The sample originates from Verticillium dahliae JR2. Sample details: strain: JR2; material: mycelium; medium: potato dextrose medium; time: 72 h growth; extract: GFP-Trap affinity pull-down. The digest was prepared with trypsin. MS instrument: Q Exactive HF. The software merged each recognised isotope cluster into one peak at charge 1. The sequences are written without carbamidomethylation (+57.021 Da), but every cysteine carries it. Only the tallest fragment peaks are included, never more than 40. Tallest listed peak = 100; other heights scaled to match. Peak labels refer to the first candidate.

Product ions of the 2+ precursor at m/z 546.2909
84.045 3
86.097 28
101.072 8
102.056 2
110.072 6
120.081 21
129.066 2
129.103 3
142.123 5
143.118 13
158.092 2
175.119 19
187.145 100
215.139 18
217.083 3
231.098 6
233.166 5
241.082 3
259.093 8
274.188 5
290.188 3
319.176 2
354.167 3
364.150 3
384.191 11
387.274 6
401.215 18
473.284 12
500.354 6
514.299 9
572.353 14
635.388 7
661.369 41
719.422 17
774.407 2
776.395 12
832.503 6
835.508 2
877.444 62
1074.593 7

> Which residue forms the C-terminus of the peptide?
Arginine, symbol R.

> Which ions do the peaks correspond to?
{"187.145": "a2", "877.444": "y7", "661.369": "y5", "86.097": "immonium L/I", "120.081": "immonium F", "175.119": "y1", "215.139": "b2", "401.215": "y3", "776.395": "y6", "384.191": "y3-NH3", "514.299": "y4", "364.150": "internal TDF", "217.083": "internal TD", "84.045": "immonium E-H2O", "102.056": "immonium E", "158.092": "y1-NH3"}

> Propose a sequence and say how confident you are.
TITDFLPER
Certainty: 0.99

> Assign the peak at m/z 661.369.
The peak at m/z 661.369 is the ion y5, which here means the last 5 residues (FLPER), charge 1+.

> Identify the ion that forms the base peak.
mz=187.145; ion=a2; description=the first 2 residues (TI), charge 1+, minus CO

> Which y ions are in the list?
y1, y3, y4, y5, y6 and y7.